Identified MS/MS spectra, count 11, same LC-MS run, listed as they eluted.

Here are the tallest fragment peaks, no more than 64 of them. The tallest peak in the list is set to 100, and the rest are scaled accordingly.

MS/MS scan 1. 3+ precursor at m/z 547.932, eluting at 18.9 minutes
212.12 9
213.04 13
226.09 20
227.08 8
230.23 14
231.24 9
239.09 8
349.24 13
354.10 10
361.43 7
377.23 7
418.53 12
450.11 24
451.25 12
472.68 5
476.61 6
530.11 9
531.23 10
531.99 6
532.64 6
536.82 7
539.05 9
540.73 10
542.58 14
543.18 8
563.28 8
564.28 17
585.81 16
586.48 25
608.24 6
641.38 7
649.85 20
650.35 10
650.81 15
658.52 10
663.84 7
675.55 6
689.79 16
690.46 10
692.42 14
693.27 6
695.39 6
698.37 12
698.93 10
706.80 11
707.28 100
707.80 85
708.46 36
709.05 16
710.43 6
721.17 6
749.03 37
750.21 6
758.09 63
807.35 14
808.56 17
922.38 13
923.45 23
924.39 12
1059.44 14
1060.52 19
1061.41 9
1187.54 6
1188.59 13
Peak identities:
* 212.12 = b2-H2O
* 213.04 = b2-NH3
* 230.23 = b2
* 349.24 = y3
* 354.10 = y9+++
* 418.53 = b7++
* 450.11 = y4
* 530.11 = y9++
* 531.23 = b9-H2O++
* 540.73 = b9++
* 563.28 = y5
* 658.52 = y11++
* 692.42 = y6 or a6
* 707.28 = y12++
* 807.35 = y7
* 922.38 = y8
* 1059.44 = y9
* 1187.54 = y10
Sequences that fit:
  KTPQQHDDELTSSR [0.99]
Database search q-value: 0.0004
Neutral mass: 1640.774 Da

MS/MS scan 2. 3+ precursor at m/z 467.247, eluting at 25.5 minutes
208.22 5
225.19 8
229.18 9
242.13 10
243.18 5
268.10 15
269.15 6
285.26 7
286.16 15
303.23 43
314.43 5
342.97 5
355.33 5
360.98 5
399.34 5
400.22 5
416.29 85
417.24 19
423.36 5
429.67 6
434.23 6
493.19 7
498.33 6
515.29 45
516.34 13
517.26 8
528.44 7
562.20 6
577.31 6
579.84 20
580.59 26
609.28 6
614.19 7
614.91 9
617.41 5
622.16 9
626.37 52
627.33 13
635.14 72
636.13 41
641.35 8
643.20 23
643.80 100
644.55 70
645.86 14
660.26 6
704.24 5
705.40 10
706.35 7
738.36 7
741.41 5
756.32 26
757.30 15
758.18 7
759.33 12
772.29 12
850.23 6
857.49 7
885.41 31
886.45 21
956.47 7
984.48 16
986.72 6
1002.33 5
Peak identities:
* 225.19 = b2-NH3
* 242.13 = b2
* 285.26 = y2-H2O
* 286.16 = y2-NH3
* 303.23 = y2
* 399.34 = y3-NH3
* 416.29 = y3
* 417.24 = y3 iso1
* 434.23 = b7-H2O++
* 515.29 = y4
* 516.34 = y4 iso1
* 579.84 = y9++
* 641.35 = b5
* 643.80 = y10++
* 738.36 = b6-H2O
* 741.41 = y6-H2O
* 756.32 = b6
* 757.30 = b6 iso1
* 759.33 = y6
* 885.41 = b7
* 886.45 = b7 iso1
* 984.48 = b8
Sequences that fit:
  IQRQDDEVIQR [0.99]
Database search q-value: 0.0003
Neutral mass: 1398.719 Da

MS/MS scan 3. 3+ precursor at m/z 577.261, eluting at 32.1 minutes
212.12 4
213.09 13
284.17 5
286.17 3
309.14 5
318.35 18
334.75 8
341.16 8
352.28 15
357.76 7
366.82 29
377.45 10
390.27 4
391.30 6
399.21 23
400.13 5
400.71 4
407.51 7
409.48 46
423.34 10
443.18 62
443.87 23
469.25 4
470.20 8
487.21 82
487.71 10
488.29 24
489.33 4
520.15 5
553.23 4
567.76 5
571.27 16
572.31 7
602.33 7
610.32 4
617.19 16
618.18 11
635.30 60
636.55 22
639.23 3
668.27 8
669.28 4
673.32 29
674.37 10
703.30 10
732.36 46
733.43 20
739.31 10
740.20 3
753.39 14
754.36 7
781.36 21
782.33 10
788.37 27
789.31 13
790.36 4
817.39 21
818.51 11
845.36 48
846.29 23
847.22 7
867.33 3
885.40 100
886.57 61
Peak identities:
* 318.35 = b5++
* 366.82 = b6++
* 390.27 = y3
* 391.30 = b3
* 423.34 = b7++
* 443.18 = y8++
* 469.25 = y4-H2O
* 470.20 = y4-NH3
* 487.21 = y4
* 571.27 = precursor-H2O+++
* 602.33 = y5
* 617.19 = b5-H2O
* 635.30 = b5
* 673.32 = y6
* 674.37 = y6 iso1
* 732.36 = b6
* 733.43 = b6 iso1
* 788.37 = y7
* 789.31 = y7 iso1
* 845.36 = b7
* 846.29 = b7 iso1
* 885.40 = y8
* 886.57 = y8 iso1
Sequences that fit:
  SM[Oxidation]REDPLPDADPNEK [0.99]
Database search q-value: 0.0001
Neutral mass: 1728.761 Da

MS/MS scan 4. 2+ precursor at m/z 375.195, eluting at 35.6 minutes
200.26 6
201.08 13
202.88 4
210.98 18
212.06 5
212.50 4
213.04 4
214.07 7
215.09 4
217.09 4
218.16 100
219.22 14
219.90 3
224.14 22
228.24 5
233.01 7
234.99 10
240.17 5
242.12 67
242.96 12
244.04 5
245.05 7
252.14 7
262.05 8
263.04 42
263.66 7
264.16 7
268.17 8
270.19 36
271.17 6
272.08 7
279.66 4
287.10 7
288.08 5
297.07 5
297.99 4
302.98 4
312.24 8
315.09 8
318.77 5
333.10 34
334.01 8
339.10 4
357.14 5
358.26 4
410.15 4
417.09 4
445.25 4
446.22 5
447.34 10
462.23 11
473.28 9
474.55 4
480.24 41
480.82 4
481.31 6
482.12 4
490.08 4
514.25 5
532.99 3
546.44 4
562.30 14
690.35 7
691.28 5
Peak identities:
* 201.08 = y2-NH3
* 218.16 = y2
* 242.12 = a3
* 252.14 = b3-H2O
* 270.19 = b3
* 333.10 = y3
* 462.23 = y4-H2O
* 480.24 = y4
* 514.25 = b5-H2O
Sequences that fit:
  [Acetyl]-LGGFDAK [0.95]
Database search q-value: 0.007
Neutral mass: 748.375 Da

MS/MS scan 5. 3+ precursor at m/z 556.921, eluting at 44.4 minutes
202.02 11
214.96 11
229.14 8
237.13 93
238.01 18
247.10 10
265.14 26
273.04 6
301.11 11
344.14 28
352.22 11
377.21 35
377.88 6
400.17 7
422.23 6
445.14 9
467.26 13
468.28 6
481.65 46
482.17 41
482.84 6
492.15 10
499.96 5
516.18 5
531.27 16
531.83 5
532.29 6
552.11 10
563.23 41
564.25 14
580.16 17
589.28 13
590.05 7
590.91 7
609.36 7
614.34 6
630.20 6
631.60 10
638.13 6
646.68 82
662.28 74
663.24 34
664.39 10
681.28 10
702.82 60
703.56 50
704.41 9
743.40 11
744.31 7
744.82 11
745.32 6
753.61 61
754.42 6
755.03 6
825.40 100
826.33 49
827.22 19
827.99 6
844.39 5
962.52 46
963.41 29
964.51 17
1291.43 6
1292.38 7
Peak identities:
* 237.13 = a2
* 265.14 = b2
* 377.21 = y3
* 481.65 = y8++
* 492.15 = y4
* 531.27 = y9++
* 563.23 = y5
* 564.25 = y5 iso1
* 646.68 = b11++ or y11++
* 662.28 = y6
* 663.24 = y6 iso1
* 681.28 = b12-H2O++
* 702.82 = y12++
* 744.82 = y13-NH3++ or y13-H2O++
* 753.61 = y13++
* 825.40 = y7
* 826.33 = y7 iso1
* 844.39 = b7
* 962.52 = y8
* 963.41 = y8 iso1
* 1291.43 = y11
Sequences that fit:
  YTIDDVHYVADSDR [0.99]
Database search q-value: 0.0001
Neutral mass: 1667.741 Da

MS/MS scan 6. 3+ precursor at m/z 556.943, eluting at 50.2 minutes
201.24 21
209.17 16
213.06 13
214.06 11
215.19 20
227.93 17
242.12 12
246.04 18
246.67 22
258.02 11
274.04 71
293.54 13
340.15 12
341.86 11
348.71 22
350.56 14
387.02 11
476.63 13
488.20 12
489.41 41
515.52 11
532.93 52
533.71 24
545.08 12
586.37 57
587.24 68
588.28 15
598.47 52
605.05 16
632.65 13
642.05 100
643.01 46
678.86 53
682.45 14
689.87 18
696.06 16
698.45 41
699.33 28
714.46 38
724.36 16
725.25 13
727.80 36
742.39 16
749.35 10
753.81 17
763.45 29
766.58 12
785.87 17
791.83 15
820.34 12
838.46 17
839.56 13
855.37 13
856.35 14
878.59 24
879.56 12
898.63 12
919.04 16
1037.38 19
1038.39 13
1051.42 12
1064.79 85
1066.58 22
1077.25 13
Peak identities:
* 246.04 = y2 or a3
* 274.04 = b3
* 532.93 = y9++
* 587.24 = b6-H2O
* 588.28 = b6-H2O iso1
* 598.47 = y10++
* 642.05 = y11++
* 698.45 = y12++
* 763.45 = y6
* 791.83 = y14++
* 878.59 = y7
* 879.56 = y7 iso1
* 1064.79 = y9
Sequences that fit:
  SGEISMGEDEKFLVK [0.99]
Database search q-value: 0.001
Neutral mass: 1667.807 Da

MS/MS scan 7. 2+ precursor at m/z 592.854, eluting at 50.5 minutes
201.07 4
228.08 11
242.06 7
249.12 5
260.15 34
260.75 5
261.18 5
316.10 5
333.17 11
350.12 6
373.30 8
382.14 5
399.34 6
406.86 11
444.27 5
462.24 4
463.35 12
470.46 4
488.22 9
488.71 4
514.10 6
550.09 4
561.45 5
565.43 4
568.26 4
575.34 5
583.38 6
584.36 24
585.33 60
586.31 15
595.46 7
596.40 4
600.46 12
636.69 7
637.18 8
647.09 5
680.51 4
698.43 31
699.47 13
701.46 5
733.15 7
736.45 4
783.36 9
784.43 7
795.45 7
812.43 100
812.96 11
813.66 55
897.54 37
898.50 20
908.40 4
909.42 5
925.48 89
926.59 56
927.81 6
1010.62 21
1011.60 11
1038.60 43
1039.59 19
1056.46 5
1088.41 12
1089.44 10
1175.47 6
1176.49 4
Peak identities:
* 260.15 = y2
* 373.30 = y3
* 382.14 = b3-NH3
* 399.34 = b3
* 406.86 = b7++
* 463.35 = b8++
* 568.26 = b5-NH3
* 583.38 = y5-NH3
* 585.33 = b5
* 586.31 = b5 iso1
* 600.46 = y5
* 680.51 = b6-H2O
* 698.43 = b6
* 699.47 = b6 iso1
* 795.45 = b7-NH3
* 812.43 = b7
* 897.54 = a8 or y8-H2O
* 908.40 = b8-NH3
* 925.48 = b8
* 926.59 = b8 iso1
* 1010.62 = y9-H2O or a9
* 1038.60 = b9
* 1039.59 = b9 iso1
Sequences that fit:
  RIEADLNLLK [0.99]
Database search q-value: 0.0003
Neutral mass: 1183.693 Da

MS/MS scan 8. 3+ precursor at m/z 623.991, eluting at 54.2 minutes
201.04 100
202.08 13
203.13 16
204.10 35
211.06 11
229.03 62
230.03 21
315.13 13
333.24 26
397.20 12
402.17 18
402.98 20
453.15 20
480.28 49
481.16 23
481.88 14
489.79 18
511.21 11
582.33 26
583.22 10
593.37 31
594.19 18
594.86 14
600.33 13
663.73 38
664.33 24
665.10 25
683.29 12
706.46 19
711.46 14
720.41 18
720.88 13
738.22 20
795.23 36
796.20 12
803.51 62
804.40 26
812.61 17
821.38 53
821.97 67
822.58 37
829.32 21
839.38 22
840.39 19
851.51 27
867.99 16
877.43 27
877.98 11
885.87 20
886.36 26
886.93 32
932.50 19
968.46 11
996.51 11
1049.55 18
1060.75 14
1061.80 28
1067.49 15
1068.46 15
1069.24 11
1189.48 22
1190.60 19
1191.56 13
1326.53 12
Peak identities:
* 201.04 = a2
* 204.10 = y2
* 211.06 = b2-H2O
* 229.03 = b2
* 333.24 = y3
* 480.28 = y4
* 489.79 = b9-H2O++
* 593.37 = y5
* 663.73 = y12++
* 706.46 = y6
* 720.41 = y13++
* 803.51 = y7
* 804.40 = y7 iso1
* 812.61 = y15-H2O++
* 821.38 = y15++
* 885.87 = y16++
* 996.51 = b9
* 1049.55 = b10-H2O
* 1067.49 = b10
Sequences that fit:
  VETTIHEEGAPLLFEGK [0.99]
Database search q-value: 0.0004
Neutral mass: 1868.951 Da

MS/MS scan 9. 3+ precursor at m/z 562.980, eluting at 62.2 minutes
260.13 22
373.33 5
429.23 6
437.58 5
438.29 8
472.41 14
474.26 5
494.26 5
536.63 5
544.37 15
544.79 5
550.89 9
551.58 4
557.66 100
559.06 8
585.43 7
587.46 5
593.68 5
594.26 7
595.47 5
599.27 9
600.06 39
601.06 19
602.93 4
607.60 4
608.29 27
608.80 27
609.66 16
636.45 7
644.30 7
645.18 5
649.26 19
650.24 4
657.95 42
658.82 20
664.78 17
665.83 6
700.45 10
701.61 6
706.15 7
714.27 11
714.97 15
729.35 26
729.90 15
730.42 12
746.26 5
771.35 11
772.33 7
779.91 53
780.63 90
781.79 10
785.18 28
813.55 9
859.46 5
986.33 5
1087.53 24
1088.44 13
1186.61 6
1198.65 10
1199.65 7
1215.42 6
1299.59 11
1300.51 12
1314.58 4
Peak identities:
* 260.13 = y2
* 373.33 = y3
* 472.41 = y4
* 474.26 = b4
* 494.26 = b8++
* 550.89 = b9++
* 587.46 = y5
* 607.60 = y10++
* 608.29 = b10++
* 657.95 = b11++
* 664.78 = y11++
* 700.45 = y6
* 714.27 = b12++
* 729.35 = y12++
* 779.91 = y13++
* 813.55 = y7
* 1215.42 = b10
* 1314.58 = b11
Sequences that fit:
  KTEDREDLIDVLLK [0.99]
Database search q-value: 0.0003
Neutral mass: 1685.918 Da

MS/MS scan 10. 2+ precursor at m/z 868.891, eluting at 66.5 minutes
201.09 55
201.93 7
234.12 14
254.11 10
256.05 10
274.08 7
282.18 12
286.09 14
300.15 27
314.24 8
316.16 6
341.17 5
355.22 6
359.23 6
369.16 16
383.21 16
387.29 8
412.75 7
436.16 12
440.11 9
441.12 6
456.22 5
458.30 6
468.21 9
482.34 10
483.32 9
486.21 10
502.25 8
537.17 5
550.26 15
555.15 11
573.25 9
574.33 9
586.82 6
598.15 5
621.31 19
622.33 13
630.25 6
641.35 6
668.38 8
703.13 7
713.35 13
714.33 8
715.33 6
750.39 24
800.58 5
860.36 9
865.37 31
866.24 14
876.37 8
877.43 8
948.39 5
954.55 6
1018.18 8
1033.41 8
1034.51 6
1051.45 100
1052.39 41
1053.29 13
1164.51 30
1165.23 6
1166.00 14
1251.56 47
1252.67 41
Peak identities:
* 201.09 = b2
* 234.12 = y2
* 282.18 = b3-H2O
* 300.15 = b3
* 436.16 = y4
* 458.30 = a4
* 468.21 = b4-H2O
* 486.21 = b4
* 550.26 = y5
* 555.15 = b5-H2O
* 573.25 = b5
* 621.31 = y6
* 668.38 = b6-H2O
* 750.39 = y7
* 865.37 = y8
* 866.24 = y8 iso1
* 1033.41 = y9-H2O
* 1051.45 = y9
* 1052.39 = y9 iso1
* 1164.51 = y10
* 1251.56 = y11
* 1252.67 = y11 iso1
Sequences that fit:
  EAVWSIWDEANSDSK [0.99]
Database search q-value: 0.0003
Neutral mass: 1735.767 Da

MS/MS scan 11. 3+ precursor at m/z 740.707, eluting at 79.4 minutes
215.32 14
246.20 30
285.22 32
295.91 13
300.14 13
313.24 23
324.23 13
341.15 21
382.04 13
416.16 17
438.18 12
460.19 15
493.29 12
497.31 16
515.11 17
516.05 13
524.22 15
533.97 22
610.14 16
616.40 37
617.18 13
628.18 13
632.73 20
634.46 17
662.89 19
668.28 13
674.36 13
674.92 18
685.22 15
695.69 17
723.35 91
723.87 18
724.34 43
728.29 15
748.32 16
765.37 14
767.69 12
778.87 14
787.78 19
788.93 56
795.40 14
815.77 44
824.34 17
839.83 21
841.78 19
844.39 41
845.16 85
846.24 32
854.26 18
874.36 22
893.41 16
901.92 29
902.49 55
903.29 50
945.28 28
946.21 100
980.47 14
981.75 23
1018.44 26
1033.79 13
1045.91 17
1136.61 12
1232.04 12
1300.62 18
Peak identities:
* 246.20 = y2
* 460.19 = y4
* 515.11 = b6-H2O
* 616.40 = y10++
* 628.18 = b7-H2O
* 674.36 = y11++
* 695.69 = b13++
* 723.35 = y12++
* 787.78 = y13++
* 824.34 = b15++
* 844.39 = y14++
* 874.36 = b9
* 901.92 = y15++
* 1045.91 = y19++
Sequences that fit:
  EGGSSDLEVDRLMEELTLVK [0.99]
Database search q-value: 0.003
Neutral mass: 2219.099 Da

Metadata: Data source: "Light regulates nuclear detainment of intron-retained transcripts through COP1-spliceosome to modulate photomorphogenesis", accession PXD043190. Organism of origin: Arabidopsis thaliana. Sample details: genotype: DCS5 overexpression (YFP tag); treatment: immunoprecipitation bait DCS5 (YFP tag). The digest was prepared with trypsin. Fragment spectra were generated by HCD and measured on Orbitrap Fusion. The fragment scans are low resolution (about ±0.5 m/z).